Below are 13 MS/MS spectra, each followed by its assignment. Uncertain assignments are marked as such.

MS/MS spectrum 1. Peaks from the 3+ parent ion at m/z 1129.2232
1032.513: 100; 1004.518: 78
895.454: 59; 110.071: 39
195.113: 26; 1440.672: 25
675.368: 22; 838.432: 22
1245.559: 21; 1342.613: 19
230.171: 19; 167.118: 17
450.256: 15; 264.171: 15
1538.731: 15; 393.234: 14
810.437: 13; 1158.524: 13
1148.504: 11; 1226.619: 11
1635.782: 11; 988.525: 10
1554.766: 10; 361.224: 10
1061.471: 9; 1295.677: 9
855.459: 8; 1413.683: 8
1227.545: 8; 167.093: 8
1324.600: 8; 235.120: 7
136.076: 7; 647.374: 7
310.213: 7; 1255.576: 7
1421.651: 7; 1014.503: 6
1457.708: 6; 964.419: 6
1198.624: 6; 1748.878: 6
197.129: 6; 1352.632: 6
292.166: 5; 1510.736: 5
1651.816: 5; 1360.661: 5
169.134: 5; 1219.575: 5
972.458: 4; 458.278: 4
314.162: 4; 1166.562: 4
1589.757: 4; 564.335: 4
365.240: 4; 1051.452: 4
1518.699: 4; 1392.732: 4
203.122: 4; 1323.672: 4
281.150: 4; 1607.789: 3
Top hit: [TMT6plex]-YGPQYGHPPPPPPPPEYGPHADSPVLMVY 90%
Precursor mass error: -0.1 ppm
Fragment ions: imm(H) at 110.07, imm(Y) at 136.08, whole tag at 230.17, y(2)+ at 281.15, internal PPP at 292.17, internal PVL at 310.21, a(1)+ at 365.24, b(1)+ at 393.23, b(2)+ at 450.26, a(4)+ at 647.37, b(4)+ at 675.37, a(5)+ at 810.44, b(5)+ at 838.43, b(6)+ at 895.45, a(7)+ at 1004.52, b(7)-H2O+ at 1014.50, b(7)+ at 1032.51, a(9)+ at 1198.62, b(9)+ at 1226.62, a(10)+ at 1295.68, b(10)+ at 1323.67

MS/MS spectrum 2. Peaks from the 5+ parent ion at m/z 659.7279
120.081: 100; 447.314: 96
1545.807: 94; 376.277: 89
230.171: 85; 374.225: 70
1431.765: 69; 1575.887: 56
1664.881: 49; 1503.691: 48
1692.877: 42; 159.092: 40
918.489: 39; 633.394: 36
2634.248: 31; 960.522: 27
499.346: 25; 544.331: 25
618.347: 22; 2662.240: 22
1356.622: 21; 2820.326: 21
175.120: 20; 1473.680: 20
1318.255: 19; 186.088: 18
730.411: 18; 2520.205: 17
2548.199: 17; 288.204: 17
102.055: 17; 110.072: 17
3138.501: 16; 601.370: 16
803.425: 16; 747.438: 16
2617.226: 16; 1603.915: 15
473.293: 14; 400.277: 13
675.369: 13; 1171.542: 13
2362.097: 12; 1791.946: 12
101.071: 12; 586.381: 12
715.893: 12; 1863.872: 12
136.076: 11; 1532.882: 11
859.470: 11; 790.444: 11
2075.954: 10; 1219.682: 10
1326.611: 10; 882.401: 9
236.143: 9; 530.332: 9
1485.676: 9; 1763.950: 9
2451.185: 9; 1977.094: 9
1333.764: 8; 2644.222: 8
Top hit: no peptide assigned

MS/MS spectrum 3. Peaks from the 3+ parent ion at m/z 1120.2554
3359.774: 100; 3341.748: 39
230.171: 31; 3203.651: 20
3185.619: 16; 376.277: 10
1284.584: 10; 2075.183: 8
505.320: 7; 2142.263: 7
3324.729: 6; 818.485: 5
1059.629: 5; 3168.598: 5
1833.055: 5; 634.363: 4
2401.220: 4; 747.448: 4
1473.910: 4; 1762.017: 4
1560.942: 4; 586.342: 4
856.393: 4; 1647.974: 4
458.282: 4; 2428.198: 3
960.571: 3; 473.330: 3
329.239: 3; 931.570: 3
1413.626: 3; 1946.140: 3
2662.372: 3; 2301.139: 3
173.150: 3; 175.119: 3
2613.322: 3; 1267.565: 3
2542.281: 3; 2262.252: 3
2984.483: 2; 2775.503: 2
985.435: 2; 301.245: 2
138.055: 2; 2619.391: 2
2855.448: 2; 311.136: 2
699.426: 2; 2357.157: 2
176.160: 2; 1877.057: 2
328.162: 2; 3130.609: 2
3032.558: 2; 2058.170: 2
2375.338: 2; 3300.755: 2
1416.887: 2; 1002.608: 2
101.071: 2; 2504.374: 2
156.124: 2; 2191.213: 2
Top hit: QAQQERDELADEIANSSGK[TMT6plex]GALALEEK[TMT6plex] 99%
Precursor mass error: +0.8 ppm
Fragment ions: a(1)+ at 101.07, whole tag at 230.17, b(3)-NH3+ at 311.14, b(3)+ at 328.16, y(1)+ at 376.28, y(2)+ at 505.32, y(3)+ at 634.36, y(4)+ at 747.45, y(5)+ at 818.49, b(7)+ at 856.39, y(6)+ at 931.57, b(8)+ at 985.44, y(7)+ at 1002.61, y(8)+ at 1059.63, b(11)-NH3+ at 1267.57, b(11)+ at 1284.58, b(12)+ at 1413.63, y(9)+ at 1416.89, y(10)+ at 1473.91, y(11)+ at 1560.94, y(12)+ at 1647.97, y(13)+ at 1762.02, y(14)+ at 1833.06, y(15)+ at 1946.14, y(16)-NH3+ at 2058.17, y(16)+ at 2075.18, b(20)+ at 2357.16, b(21)+ at 2428.20

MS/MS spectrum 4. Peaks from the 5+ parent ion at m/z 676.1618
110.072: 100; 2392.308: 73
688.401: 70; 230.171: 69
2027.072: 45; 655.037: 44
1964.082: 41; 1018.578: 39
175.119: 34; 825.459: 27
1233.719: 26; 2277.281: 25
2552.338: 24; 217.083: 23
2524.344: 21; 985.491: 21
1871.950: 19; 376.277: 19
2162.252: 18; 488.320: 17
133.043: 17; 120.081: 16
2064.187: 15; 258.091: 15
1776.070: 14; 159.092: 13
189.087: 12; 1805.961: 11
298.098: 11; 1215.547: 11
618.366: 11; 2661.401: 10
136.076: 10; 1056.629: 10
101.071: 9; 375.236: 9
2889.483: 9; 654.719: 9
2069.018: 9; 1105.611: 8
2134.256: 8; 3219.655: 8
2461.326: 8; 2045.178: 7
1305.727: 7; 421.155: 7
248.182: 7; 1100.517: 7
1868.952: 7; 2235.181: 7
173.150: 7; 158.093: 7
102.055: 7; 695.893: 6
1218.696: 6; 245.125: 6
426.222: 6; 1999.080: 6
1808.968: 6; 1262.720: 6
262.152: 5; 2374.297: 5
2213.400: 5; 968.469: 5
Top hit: [TMT6plex]-C[Carbamidomethyl]VK[TMT6plex]GDSLSLK[TMT6plex]GETVN[Deamidated]DC[Carbamidomethyl]HAEIISR 99%
Precursor mass error: -0.3 ppm
Fragment ions: imm(E) at 102.06, imm(H) at 110.07, imm(C(cam)) at 133.04, y(1)-NH3+ at 158.09, y(1)+ at 175.12, whole tag at 230.17, y(2)-NH3+ at 245.13, y(2)+ at 262.15, internal C[Carbamidomethyl]H at 298.10, y(3)+ at 375.24, y(4)+ at 488.32, b(12)+++ at 654.72, y(6)+ at 688.40, y(7)+ at 825.46, y(8)-NH3+ at 968.47, y(8)+ at 985.49, b(5)+ at 1018.58, y(9)+ at 1100.52, b(6)+ at 1105.61, y(10)+ at 1215.55, b(7)+ at 1218.70, b(8)+ at 1305.73, b(10)+ at 1776.07, b(13)-H2O+ at 2045.18, a(14)+ at 2134.26, b(14)+ at 2162.25, b(15)+ at 2277.28, b(16)-H2O+ at 2374.30, b(16)+ at 2392.31, a(17)+ at 2524.34, b(17)+ at 2552.34, b(20)+ at 2889.48

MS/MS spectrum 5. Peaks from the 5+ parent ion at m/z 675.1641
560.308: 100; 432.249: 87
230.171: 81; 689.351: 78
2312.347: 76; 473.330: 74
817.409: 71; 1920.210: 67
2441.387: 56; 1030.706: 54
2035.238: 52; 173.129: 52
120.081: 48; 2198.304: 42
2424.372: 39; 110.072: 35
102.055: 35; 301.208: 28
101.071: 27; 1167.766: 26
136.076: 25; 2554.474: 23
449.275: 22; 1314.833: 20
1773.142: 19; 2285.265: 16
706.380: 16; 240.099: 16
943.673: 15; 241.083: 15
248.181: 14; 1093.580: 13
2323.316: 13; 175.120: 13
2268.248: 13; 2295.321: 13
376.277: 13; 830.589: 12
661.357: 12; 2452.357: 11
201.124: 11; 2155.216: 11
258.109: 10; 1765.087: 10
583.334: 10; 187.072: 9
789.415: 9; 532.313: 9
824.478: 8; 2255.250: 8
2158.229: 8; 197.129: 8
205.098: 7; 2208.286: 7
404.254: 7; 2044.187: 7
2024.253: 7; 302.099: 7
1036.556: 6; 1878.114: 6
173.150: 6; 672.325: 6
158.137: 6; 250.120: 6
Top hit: SIFGEDALANVSIEK[TMT6plex]PIHQGPDAAVTGHIR 60%
Fragment ions: imm(Q) at 101.07, imm(E) at 102.06, imm(H) at 110.07, imm(F) at 120.08, a(2)+ at 173.13, y(1)+ at 175.12, b(2)+ at 201.12, whole tag at 230.17, y(5)+ at 583.33, y(8)+ at 824.48, y(10)+ at 1036.56, y(11)+ at 1093.58, y(19)+ at 2255.25

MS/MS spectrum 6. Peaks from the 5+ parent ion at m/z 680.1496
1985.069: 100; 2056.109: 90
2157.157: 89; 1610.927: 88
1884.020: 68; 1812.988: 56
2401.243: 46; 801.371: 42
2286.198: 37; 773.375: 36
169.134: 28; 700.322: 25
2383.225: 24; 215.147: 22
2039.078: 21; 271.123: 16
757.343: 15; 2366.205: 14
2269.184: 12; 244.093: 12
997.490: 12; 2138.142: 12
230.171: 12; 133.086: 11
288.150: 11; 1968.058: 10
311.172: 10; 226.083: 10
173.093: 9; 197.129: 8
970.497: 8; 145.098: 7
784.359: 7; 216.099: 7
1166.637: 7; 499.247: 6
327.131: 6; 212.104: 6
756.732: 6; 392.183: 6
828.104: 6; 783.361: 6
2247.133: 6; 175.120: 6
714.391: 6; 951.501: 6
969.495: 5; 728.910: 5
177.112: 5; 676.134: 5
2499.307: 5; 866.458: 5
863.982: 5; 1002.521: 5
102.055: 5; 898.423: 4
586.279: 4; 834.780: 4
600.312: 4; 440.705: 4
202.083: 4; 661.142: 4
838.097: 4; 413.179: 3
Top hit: MRPNSNTPVNETATASDSK[TMT6plex]GTSNSSK[TMT6plex]TR 99%
Precursor mass error: +0.3 ppm
Fragment ions: imm(E) at 102.06, internal TA-CO at 145.10, internal PV-CO at 169.13, internal TA at 173.09, y(1)+ at 175.12, internal PV at 197.13, internal NS at 202.08, internal PN at 212.10, internal NT at 216.10, internal NE-H2O at 226.08, whole tag at 230.17, internal NE at 244.09, b(2)-NH3+ at 271.12, b(2)+ at 288.15, internal PVN at 311.17, b(7)-H2O++ at 392.18, internal PNSN at 413.18, b(8)-H2O++ at 440.71, b(4)+ at 499.25, b(5)+ at 586.28, b(6)+ at 700.32, a(7)+ at 773.38, b(7)-H2O+ at 783.36, b(15)-NH3++ at 784.36, b(7)+ at 801.37, b(8)+ at 898.42, a(9)+ at 969.50, b(9)+ at 997.49, y(9)+ at 1166.64, y(11)+ at 1610.93, y(13)+ at 1812.99, y(14)+ at 1884.02, y(15)-NH3+ at 1968.06, y(15)+ at 1985.07, y(16)-NH3+ at 2039.08, y(16)+ at 2056.11, y(17)+ at 2157.16, y(18)-NH3+ at 2269.18, y(18)+ at 2286.20, y(19)-NH3+ at 2383.23, y(20)+ at 2499.31

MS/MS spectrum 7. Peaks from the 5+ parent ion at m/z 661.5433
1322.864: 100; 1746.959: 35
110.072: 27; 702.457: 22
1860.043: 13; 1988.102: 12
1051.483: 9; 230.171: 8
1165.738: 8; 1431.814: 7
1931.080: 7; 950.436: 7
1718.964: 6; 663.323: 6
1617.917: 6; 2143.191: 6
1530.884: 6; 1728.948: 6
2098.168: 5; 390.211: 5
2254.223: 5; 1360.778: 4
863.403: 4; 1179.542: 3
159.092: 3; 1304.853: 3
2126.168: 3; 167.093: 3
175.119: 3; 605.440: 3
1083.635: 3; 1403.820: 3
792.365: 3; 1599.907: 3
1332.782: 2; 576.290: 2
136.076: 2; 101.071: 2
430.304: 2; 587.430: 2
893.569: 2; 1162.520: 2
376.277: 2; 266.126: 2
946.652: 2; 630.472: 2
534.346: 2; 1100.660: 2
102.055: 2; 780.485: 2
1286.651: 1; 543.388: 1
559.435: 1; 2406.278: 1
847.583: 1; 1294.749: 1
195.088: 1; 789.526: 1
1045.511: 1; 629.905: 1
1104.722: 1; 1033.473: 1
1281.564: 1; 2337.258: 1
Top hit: [TMT6plex]-K[TMT6plex]N[Deamidated]NRQPYAVSELAGHQTSAESWGTGR 95%; else [TMT6plex]-K[TMT6plex]NN[Deamidated]RQPYAVSELAGHQTSAESWGTGR 5%
Precursor mass error: +0.1 ppm
Fragment ions, taking the likeliest candidate: imm(Q) at 101.07, imm(E) at 102.06, imm(H) at 110.07, imm(Y) at 136.08, imm(W) at 159.09, internal GH-CO at 167.09, y(1)+ at 175.12, internal GH at 195.09, whole tag at 230.17, internal HQ at 266.13, y(4)+ at 390.21, a(1)+ at 559.44, y(5)+ at 576.29, b(1)+ at 587.43, y(6)+ at 663.32, b(2)+ at 702.46, y(7)+ at 792.37, y(8)+ at 863.40, y(9)+ at 950.44, y(10)-H2O+ at 1033.47, y(10)+ at 1051.48, b(5)-NH3+ at 1083.64, b(5)+ at 1100.66, y(11)-NH3+ at 1162.52, y(11)+ at 1179.54, a(7)+ at 1332.78, b(7)+ at 1360.78, a(8)+ at 1403.82, b(8)+ at 1431.81, b(9)+ at 1530.88, b(10)-H2O+ at 1599.91, b(10)+ at 1617.92, a(11)+ at 1718.96, b(11)-H2O+ at 1728.95, b(11)+ at 1746.96, b(12)+ at 1860.04, b(13)+ at 1931.08, b(14)+ at 1988.10, b(17)-NH3+ at 2337.26

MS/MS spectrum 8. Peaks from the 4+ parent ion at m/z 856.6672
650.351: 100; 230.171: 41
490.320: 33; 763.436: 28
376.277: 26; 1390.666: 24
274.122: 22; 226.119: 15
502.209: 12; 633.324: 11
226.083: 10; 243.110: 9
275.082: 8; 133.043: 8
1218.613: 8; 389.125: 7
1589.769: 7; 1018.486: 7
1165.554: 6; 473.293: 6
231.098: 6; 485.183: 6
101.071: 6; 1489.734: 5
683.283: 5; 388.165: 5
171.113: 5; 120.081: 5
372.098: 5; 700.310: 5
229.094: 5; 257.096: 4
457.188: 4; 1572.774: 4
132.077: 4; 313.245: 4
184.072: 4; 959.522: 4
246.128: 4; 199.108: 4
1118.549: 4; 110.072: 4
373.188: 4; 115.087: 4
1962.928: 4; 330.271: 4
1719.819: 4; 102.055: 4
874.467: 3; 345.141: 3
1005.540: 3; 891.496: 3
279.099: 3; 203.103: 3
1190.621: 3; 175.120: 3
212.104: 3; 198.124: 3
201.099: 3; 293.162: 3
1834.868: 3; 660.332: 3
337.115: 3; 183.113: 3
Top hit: LC[Carbamidomethyl]NNPTPQFGGK[TMT6plex]DC[Carbamidomethyl]VGDVTENQIC[Carbamidomethyl]NK[TMT6plex] 90%
Precursor mass error: -0.8 ppm
Fragment ions: imm(Q) at 101.07, imm(E) at 102.06, imm(F) at 120.08, imm(C(cam)) at 133.04, internal PT-CO at 171.11, internal PQ-CO at 198.12, internal PT at 199.11, internal NN-CO at 201.10, internal TE-CO at 203.10, internal NP at 212.10, internal PQ at 226.12, internal NN at 229.09, whole tag at 230.17, internal TE at 231.10, internal NQ at 243.11, a(2)+ at 246.13, b(2)+ at 274.12, internal C[Carbamidomethyl]N at 275.08, internal TEN at 345.14, internal PQF at 373.19, y(1)+ at 376.28, b(3)+ at 388.17, internal C[Carbamidomethyl]NN at 389.13, y(2)-NH3+ at 473.29, b(4)-NH3+ at 485.18, y(2)+ at 490.32, b(4)+ at 502.21, y(3)-NH3+ at 633.32, y(3)+ at 650.35, b(6)-NH3+ at 683.28, b(6)+ at 700.31, y(4)+ at 763.44, y(5)-NH3+ at 874.47, y(5)+ at 891.50, y(6)+ at 1005.54, y(8)-NH3+ at 1218.61

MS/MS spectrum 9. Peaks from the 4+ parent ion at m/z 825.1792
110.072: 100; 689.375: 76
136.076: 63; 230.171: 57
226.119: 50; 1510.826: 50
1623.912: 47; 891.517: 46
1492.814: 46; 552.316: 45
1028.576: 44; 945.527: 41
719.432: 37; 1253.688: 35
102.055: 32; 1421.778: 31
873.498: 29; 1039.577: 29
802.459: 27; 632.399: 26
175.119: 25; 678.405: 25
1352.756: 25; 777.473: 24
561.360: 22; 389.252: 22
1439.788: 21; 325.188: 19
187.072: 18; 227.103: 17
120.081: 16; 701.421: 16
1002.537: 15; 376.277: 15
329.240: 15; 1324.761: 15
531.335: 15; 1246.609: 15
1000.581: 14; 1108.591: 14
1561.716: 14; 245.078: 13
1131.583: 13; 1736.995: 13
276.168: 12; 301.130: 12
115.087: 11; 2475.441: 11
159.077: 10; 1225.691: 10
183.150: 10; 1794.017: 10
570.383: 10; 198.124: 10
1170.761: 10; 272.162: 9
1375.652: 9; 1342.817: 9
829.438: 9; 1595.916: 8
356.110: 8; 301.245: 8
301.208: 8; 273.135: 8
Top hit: [TMT6plex]-VTTFVNHPQVSALLGEEDEEALHYLTR 99%
Precursor mass error: -0.1 ppm
Fragment ions: imm(E) at 102.06, imm(H) at 110.07, imm(F) at 120.08, imm(Y) at 136.08, internal SA at 159.08, y(1)+ at 175.12, internal GE at 187.07, internal PQ-CO at 198.12, internal PQ at 226.12, whole tag at 230.17, internal ED at 245.08, internal SAL at 272.16, internal HY-CO at 273.14, y(2)+ at 276.17, internal HY at 301.13, a(1)+ at 301.25, internal PQV at 325.19, b(1)+ at 329.24, y(3)+ at 389.25, b(3)+ at 531.34, y(4)+ at 552.32, b(4)+ at 678.41, y(5)+ at 689.38, b(5)+ at 777.47, y(6)+ at 802.46, y(7)+ at 873.50, b(6)+ at 891.52, a(7)+ at 1000.58, y(8)+ at 1002.54, b(7)+ at 1028.58, y(9)+ at 1131.58, a(9)+ at 1225.69, y(10)+ at 1246.61, b(9)+ at 1253.69, a(10)+ at 1324.76, b(10)+ at 1352.76, y(11)+ at 1375.65, b(11)-H2O+ at 1421.78, b(11)+ at 1439.79, b(12)-H2O+ at 1492.81, b(12)+ at 1510.83, y(13)+ at 1561.72, a(13)+ at 1595.92, b(13)+ at 1623.91, b(14)+ at 1737.00, b(15)+ at 1794.02

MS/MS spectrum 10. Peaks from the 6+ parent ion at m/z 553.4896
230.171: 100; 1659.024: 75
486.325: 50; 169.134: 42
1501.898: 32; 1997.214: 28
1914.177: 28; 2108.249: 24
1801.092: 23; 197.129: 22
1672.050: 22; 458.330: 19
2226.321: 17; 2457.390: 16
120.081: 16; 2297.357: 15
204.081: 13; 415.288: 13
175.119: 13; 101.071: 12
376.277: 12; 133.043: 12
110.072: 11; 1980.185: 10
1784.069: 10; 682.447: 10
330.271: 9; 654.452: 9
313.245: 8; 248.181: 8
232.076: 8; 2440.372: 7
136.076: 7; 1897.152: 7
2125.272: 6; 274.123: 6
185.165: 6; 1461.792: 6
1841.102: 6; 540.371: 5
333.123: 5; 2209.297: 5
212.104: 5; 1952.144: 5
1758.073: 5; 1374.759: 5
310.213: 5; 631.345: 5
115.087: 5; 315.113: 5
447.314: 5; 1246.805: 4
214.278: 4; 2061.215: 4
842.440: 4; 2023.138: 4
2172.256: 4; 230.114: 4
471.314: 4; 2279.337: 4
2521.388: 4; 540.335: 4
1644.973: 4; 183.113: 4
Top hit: AGK[TMT6plex]PVIC[Carbamidomethyl]ATQM[Oxidation]LESMIK[TMT6plex]K[TMT6plex]PRPTR 90%
Precursor mass error: -0.7 ppm
Fragment ions: a(2)+ at 101.07, imm(C(cam)) at 133.04, y(1)+ at 175.12, whole tag at 230.17, internal PVI at 310.21, internal C[Carbamidomethyl]AT-H2O at 315.11, internal C[Carbamidomethyl]AT at 333.12, a(3)+ at 458.33, b(3)+ at 486.33, a(5)+ at 654.45, b(5)+ at 682.45, y(10)+ at 1672.05, y(11)-NH3+ at 1784.07, y(11)+ at 1801.09, y(12)-NH3+ at 1897.15, y(12)+ at 1914.18, y(13)-CH4SO+ at 1997.21, y(13)+ at 2061.22, y(14)-CH4SO+ at 2125.27, y(14)-NH3+ at 2172.26, y(15)-CH4SO+ at 2226.32, y(16)-CH4SO+ at 2297.36, y(17)-CH4SO+ at 2457.39, y(17)+ at 2521.39

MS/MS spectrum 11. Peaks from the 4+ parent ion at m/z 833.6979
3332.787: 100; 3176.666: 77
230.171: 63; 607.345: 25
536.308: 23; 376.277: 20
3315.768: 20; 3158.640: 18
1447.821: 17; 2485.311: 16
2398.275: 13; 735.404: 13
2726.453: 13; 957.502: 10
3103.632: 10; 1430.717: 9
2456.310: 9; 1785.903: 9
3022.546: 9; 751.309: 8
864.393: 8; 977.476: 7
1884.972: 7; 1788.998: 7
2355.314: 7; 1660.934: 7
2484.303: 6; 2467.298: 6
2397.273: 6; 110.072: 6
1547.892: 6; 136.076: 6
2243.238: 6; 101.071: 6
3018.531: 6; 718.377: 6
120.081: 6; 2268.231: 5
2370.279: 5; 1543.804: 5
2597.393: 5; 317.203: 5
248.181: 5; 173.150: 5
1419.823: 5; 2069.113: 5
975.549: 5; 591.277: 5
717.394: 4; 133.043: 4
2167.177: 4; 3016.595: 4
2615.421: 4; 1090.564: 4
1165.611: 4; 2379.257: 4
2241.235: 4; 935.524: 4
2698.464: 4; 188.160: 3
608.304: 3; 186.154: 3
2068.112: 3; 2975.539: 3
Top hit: unknown

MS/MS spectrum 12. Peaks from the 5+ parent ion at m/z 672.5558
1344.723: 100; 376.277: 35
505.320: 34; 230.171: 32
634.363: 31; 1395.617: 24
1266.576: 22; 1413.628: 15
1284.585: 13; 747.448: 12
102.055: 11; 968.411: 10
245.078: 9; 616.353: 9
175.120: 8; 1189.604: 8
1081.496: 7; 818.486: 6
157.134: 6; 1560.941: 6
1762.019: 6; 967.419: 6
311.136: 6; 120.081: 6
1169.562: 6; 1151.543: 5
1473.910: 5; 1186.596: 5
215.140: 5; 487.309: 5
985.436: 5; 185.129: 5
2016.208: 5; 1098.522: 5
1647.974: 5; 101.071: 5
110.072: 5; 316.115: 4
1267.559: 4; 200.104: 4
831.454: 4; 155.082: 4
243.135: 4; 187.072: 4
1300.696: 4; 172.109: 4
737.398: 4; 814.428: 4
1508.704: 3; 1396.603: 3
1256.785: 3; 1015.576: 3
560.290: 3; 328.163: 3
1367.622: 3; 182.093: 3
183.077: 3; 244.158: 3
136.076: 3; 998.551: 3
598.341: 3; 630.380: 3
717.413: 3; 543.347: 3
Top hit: QAQQERDELADEIANSSGK[TMT6plex]GALALEEK[TMT6plex] 99%
Precursor mass error: +0.2 ppm
Fragment ions: a(1)+ at 101.07, imm(E) at 102.06, internal LA-CO at 157.13, a(2)+ at 172.11, b(2)-H2O+ at 182.09, b(2)-NH3+ at 183.08, internal LA at 185.13, internal AD at 187.07, b(2)+ at 200.10, internal EL-CO at 215.14, whole tag at 230.17, internal EL at 243.14, y(2)-H2O++ at 244.16, internal DE at 245.08, b(3)-NH3+ at 311.14, internal ADE at 316.12, b(3)+ at 328.16, y(1)+ at 376.28, y(2)-H2O+ at 487.31, y(2)+ at 505.32, internal GK[TMT6plex]GA at 543.35, y(3)-H2O+ at 616.35, y(3)+ at 634.36, y(4)+ at 747.45, y(5)+ at 818.49, b(8)-H2O+ at 967.42, b(8)-NH3+ at 968.41, b(8)+ at 985.44, b(9)-NH3+ at 1081.50, b(9)+ at 1098.52, b(10)-H2O+ at 1151.54, b(10)+ at 1169.56, b(11)-H2O+ at 1266.58, b(11)-NH3+ at 1267.56, b(11)+ at 1284.59, y(21)-H2O++ at 1300.70, b(12)-H2O+ at 1395.62, b(12)-NH3+ at 1396.60, b(12)+ at 1413.63, y(10)+ at 1473.91, b(13)-H2O+ at 1508.70, y(11)+ at 1560.94, y(12)+ at 1647.97, y(13)+ at 1762.02

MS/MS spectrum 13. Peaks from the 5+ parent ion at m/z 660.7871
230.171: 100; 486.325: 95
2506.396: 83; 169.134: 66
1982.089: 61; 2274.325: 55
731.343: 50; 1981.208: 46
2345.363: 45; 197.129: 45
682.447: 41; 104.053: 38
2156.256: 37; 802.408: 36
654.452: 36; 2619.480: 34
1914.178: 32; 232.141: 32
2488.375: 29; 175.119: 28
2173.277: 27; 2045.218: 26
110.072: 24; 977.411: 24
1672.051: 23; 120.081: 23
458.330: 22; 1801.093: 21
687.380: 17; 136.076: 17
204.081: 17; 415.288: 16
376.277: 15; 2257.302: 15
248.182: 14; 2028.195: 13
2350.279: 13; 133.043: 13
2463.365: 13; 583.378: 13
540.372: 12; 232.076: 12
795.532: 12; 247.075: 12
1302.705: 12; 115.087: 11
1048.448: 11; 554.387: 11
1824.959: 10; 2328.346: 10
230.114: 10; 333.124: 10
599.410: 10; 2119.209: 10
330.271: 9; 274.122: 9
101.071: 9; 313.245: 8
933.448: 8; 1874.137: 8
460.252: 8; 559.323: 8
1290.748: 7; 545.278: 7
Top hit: AGK[TMT6plex]PVIC[Carbamidomethyl]ATQMLESMIK[TMT6plex]K[TMT6plex]PRPTR 99%
Precursor mass error: -0.6 ppm
Fragment ions: a(2)+ at 101.07, imm(M) at 104.05, imm(C(cam)) at 133.04, y(1)+ at 175.12, whole tag at 230.17, internal C[Carbamidomethyl]AT at 333.12, a(3)+ at 458.33, b(3)+ at 486.33, internal K[TMT6plex]PV at 554.39, b(4)+ at 583.38, a(5)+ at 654.45, b(5)+ at 682.45, b(6)+ at 795.53, y(10)+ at 1672.05, y(11)+ at 1801.09, y(12)+ at 1914.18, y(13)-NH3+ at 2028.20, y(13)+ at 2045.22, y(14)-NH3+ at 2156.26, y(14)+ at 2173.28, y(15)-NH3+ at 2257.30, y(15)+ at 2274.33, y(16)-NH3+ at 2328.35, y(16)+ at 2345.36, y(17)-NH3+ at 2488.38

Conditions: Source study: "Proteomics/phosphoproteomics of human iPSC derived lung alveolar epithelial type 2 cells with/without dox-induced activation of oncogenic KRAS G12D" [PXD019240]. Origin (species): Homo sapiens. Digestion: trypsin. Data acquired on Q Exactive HF-X. Fragment m/z values are singly charged equivalents where a charge could be assigned, and as recorded otherwise.